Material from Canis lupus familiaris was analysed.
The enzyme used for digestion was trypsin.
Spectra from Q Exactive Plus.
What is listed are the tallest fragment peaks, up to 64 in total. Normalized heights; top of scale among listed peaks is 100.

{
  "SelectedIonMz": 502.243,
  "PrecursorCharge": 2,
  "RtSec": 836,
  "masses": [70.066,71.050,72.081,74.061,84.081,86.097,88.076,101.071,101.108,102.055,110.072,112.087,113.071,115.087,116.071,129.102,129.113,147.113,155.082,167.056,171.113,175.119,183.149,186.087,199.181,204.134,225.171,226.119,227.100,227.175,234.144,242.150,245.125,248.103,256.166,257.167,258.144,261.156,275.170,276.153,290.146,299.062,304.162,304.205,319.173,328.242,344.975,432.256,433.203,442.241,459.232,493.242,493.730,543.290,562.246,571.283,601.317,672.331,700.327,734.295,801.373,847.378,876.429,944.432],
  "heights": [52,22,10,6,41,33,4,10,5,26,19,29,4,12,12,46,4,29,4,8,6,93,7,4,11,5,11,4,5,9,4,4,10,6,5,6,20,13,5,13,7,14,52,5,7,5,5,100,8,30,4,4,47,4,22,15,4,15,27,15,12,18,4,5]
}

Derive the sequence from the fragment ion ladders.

The neutral mass calculated from the precursor m/z 502.243 and charge 2+ is 1002.471 Da.

y series, reading in from the C-terminus, initial value water plus a proton (19.018):
y1 175.119: +156.101 = R
y2 304.162: +129.043 = E
y3 433.203: +129.041 = E
y4 562.246: +129.043 = E
y6 734.295: +172.049 = a gap consistent with D + G
y7 847.378: +113.083 = L/I
Going from the last y ion to the whole peptide (MH+): 156.10 = R

Reading from the N-terminal end, the b series starts at a proton (1.007):
b(n) 442.241: +441.234 = a gap of unknown composition
b(n) 571.283: +129.042 = E
b(n) 700.327: +129.044 = E
Subtracting water and the last b ion from MH+: 285.14 = a gap consistent with E + R, or V + W

What the steps support is RL{172.049}EEER; they leave the rest open. L is written for L/I.

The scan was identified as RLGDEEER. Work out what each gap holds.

172.049 = GD (calculated 172.048)
The peptide's calculated mass is 1002.473 Da.

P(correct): 0.99
Explained peaks: imm. L/I (86.097) | imm. E (102.055) | imm. R-NH3 (112.087) | a1 (129.113) | y1 (175.119) | y2 (304.162) | y3 (433.203) | b4 (442.241) | parent-H2O++ (493.242) | parent-NH3++ (493.730) | a5 (543.290) | y4 (562.246) | b5 (571.283) | a6 (672.331) | b6 (700.327) | y6 (734.295) | y7 (847.378)